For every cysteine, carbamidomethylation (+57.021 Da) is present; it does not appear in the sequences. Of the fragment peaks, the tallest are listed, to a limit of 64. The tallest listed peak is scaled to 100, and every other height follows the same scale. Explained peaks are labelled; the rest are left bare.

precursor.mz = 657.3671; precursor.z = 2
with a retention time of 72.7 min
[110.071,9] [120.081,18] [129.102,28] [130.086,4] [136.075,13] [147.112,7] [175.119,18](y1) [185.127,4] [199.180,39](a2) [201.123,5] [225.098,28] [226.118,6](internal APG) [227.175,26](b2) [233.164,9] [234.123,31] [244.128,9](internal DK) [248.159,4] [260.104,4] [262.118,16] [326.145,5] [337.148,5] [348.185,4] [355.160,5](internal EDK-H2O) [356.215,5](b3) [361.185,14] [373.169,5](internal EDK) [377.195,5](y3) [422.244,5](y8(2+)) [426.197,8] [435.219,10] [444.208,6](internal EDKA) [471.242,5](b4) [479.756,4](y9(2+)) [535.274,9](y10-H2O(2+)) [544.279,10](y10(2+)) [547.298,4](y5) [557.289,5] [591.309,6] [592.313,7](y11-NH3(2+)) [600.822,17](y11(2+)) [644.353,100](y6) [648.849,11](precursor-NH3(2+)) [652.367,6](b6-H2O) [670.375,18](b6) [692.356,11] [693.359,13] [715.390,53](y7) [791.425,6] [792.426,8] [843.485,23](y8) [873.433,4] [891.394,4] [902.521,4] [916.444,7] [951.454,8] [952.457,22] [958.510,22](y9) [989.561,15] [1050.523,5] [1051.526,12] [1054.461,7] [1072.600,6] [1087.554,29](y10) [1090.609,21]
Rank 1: LLEDKAPGIMAR
Estimated confidence: 0.99
Modified residues: none
Formula: C57H100N16O17S
Calculated monoisotopic mass: 1312.7173 Da
Precursor error: +1.8 ppm
Intensity explained: 53%
Order not fixed by the main ion series: G8-I9, M10-A11
Probably mixed in: NFVCVTGVSGSGK, 2+, precursor 656.32. Ions: y1 147.112, b2 262.118, y4 348.185, b3 361.185, y5 435.219, y7 591.309, y8 692.356, y9 791.425, y10 951.454, y11 1050.523

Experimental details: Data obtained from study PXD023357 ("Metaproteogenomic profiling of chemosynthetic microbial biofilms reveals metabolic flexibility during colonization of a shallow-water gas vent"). Sample details: organism: microbial mat metagenome (Epsilon- and Gammaproteobacteria); material: filamentous microbial biofilm; setting: shallow-water marine gas vent, about 3 m depth; extract: total protein, Laemmli buffer and urea, in-gel trypsin digest; method: label-free nanoLC-MS/MS, C18, Q Exactive HF, data-dependent acquisition. Proteolysis was carried out with trypsin.